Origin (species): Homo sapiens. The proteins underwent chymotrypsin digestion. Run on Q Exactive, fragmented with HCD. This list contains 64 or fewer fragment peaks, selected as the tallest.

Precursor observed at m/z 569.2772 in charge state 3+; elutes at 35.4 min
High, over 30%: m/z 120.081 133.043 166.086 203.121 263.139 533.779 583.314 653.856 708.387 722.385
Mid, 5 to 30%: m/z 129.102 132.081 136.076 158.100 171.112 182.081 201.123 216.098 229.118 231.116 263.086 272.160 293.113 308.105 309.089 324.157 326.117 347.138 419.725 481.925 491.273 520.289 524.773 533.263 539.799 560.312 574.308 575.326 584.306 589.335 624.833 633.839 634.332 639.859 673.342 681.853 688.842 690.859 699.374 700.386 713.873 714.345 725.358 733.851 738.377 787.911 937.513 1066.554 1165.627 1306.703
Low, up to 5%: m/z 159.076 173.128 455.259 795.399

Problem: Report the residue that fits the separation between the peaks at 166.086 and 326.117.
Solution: Observed difference: 160.031. Matching residue: cysteine (C) with carbamidomethylation. Residue mass: 160.031.

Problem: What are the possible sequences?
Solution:
- LGTVDKHSVEVTNC[Carbamidomethyl]F: 0.99

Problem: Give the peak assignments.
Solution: 120.08 (immonium F), 133.04 (immonium C(cam)), 166.09 (y1), 171.11 (b2), 272.16 (b3), 308.11 (y2-H2O), 326.12 (y2), 419.73 (b8++), 524.77 (b10-H2O++), 533.78 (b10++), 574.31 (b11-H2O++), 583.31 (b11++), 624.83 (b12-H2O++), 633.84 (b12++), 681.85 (b13-H2O++), 690.86 (b13++), 937.51 (b9), 1066.55 (b10), 1165.63 (b11)

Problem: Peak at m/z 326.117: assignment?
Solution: That's y2 at m/z 326.117, in other words the last 2 residues (CF), charge 1+.

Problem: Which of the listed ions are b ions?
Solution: b2, b3, b8, b9, b10, b11, b12 and b13.